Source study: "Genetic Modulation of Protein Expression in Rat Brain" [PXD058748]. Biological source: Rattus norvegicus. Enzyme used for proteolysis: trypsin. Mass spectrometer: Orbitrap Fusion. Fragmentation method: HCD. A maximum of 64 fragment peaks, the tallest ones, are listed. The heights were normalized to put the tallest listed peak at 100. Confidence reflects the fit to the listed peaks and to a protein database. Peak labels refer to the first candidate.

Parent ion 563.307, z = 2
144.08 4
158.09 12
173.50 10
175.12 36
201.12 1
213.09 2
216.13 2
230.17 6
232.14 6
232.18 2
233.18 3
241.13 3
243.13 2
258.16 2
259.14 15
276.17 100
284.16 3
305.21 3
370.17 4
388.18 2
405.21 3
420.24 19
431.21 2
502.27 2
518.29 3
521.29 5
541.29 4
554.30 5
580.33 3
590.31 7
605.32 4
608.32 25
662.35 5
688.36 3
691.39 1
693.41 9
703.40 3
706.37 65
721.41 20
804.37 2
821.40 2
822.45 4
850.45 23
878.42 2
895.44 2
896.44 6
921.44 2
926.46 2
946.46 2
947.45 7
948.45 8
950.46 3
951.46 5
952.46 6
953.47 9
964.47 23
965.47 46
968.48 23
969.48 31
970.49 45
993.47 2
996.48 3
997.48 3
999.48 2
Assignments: 276.17 -> y2, 706.37 -> y6, 175.12 -> y1, 608.32 -> b3, 850.45 -> b5, 721.41 -> b4, 420.24 -> b1, 259.14 -> y2-17, 158.09 -> y1-17, 693.41 -> a4, 590.31 -> b3-18, 521.29 -> b2, 554.30 -> precursor-18^2, 605.32 -> y5, 822.45 -> a5, 405.21 -> y3, 518.29 -> y4, 688.36 -> y6-18, 305.21 -> cleaved tag, 580.33 -> a3, 703.40 -> b4-18, 388.18 -> y3-17, 431.21 -> int TSLE, 258.16 -> y2-18, 243.13 -> int LE, 201.12 -> int SL
Candidates:
1. (+304.21)-DTSLETR: very high
Modifications: a TMTpro tag on the N-terminus
Formula: C40[13C]7H81N11[15N]2O18
Matched intensity: 56%
Bonds covered: 6 of 6
Source protein: Bifunctional purine biosynthesis protein ATIC (Atic, O35567)
Protein positions: 165-171
Protein's organism: Rattus norvegicus
Observed mass: 1124.599 Da
Order not shown by the fragments: none